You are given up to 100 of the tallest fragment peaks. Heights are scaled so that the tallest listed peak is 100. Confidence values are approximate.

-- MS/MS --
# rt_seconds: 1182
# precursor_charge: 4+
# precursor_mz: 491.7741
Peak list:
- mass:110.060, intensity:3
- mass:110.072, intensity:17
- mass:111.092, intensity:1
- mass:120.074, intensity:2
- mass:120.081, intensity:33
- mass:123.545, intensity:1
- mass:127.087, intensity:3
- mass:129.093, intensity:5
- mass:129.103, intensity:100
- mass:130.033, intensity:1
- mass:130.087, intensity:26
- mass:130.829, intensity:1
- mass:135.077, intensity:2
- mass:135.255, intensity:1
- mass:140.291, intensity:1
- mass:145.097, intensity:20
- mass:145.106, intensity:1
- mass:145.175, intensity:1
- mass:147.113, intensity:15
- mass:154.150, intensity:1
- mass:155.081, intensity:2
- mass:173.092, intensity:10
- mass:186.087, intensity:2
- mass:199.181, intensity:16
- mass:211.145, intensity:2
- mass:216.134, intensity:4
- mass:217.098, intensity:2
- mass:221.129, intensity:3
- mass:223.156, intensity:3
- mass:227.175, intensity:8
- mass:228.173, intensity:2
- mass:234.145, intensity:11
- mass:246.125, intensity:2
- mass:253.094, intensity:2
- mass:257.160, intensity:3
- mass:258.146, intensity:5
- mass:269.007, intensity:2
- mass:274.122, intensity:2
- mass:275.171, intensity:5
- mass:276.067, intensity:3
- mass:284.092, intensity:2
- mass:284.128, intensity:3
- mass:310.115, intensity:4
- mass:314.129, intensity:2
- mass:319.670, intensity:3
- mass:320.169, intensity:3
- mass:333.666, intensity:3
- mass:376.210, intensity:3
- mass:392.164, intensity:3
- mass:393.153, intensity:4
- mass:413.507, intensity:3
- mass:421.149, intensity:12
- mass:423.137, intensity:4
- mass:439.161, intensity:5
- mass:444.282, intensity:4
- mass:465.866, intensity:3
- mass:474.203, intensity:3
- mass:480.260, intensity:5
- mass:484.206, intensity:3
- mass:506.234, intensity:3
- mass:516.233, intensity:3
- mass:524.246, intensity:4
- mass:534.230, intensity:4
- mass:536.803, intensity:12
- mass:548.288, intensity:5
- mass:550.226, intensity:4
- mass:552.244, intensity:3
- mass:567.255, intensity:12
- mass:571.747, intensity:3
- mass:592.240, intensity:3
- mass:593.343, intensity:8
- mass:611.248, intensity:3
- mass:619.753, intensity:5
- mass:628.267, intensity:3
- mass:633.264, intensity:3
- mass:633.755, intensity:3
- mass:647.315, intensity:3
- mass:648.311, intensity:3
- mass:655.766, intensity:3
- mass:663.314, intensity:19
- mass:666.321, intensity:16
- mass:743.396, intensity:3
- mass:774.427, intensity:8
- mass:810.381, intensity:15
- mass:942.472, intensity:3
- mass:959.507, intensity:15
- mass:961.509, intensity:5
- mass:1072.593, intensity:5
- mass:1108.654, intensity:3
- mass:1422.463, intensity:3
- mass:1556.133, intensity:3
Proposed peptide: VKEGDHIIIGQC(+57.02)R(+14.02)PLSK, 0.45; VKEGDHLIIGQC(+57.02)R(+14.02)PLSK, 0.45
Peak assignments under the best match: H immonium = 110.072, y1-H2O+ = 129.103, y1-NH3+ = 130.087, y1+ = 147.113, b2-NH3+ = 211.145, y2-H2O+ = 216.134, b2+ = 228.173, y2+ = 234.145, int GDH = 310.115, b6++ = 333.666, int EGDH = 439.161, y4+ = 444.282, y8++ = 480.260, int GQC(+57.02)R(+14.02) = 516.233, y9++ = 536.803, y10++ = 593.343, b6-H2O+ = 648.311, b6+ = 666.321, y6+ = 774.427, y8+ = 959.507, y9+ = 1072.593

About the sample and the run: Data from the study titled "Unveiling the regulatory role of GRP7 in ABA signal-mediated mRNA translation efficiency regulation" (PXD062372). Derived from Arabidopsis thaliana. The sample: material: seedlings, 3 days old; strain: Col-0; genotype: pACTIN2::FLAG-eL18y transgenic; extract: anti-FLAG immunoprecipitate; method: in-gel digest, nanoLC-MS/MS Q Exactive. Digestion protease: trypsin. Fragmentation used: HCD.